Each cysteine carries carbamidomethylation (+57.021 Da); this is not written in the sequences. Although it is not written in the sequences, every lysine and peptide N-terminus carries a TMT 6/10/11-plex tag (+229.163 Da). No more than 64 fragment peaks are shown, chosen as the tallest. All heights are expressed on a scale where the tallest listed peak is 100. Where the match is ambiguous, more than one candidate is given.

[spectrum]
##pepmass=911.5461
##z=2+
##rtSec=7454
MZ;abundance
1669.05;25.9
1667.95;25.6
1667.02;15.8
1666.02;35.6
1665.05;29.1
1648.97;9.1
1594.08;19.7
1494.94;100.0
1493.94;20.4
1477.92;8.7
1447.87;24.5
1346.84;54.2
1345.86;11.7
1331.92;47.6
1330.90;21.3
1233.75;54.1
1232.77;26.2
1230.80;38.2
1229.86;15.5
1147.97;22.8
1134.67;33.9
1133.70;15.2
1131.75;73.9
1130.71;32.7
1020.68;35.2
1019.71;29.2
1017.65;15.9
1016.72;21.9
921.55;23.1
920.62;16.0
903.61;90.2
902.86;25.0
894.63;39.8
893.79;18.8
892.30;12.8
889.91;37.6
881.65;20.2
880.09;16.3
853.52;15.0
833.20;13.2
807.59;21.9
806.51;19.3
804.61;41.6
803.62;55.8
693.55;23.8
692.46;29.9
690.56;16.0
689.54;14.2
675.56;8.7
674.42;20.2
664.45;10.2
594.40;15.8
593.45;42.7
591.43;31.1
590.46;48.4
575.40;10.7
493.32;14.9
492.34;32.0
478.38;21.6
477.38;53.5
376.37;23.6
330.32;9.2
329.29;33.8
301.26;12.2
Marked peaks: {"y5": 803.62, "y2": 477.38, "y3": 590.46, "b3": 593.45, "b1": 329.29, "y8": 1130.71, "b2": 492.34, "b4": 692.46, "b7": 1019.71, "b9": 1232.77, "parent-H2O^2": 902.86, "y1": 376.37, "y7": 1016.72, "y2 13C": 478.38, "y10": 1330.90, "y11": 1493.94, "b4-H2O": 674.42, "b5": 806.51, "b6": 920.62, "y7 13C": 1017.65, "b3 13C": 594.40, "y9": 1229.86, "b8": 1133.70, "y4": 689.54, "a1": 301.26, "b10": 1345.86, "b3-H2O": 575.40, "a4": 664.45, "b4-H2O 13C": 675.56}
Top candidate: VYTVNNVNVITK (confidence 0.99)
Formula: C77[13C]8H142N18[15N]2O23; Intensity explained: 39%; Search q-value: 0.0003; Source protein: Ankyrin repeat domain-containing protein 13A (ANKRD13A, Q8IZ07); Order taken from the database: none

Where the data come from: Derived from Homo sapiens. Experimental condition: run type: fraction series; strain: Jurkat; material: cells; health: T-cell acute lymphoblastic leukemia cell line; time: 4 hours; tmt channels: vehicle (DMSO) x3, ALV1 1 µM, ALV2 1 µM; fraction: 13. The proteins underwent trypsin digestion. Peptides were fragmented with CID and the spectra were recorded on Orbitrap Fusion Lumos. Fragment masses are of low resolution, good to about 0.5 m/z.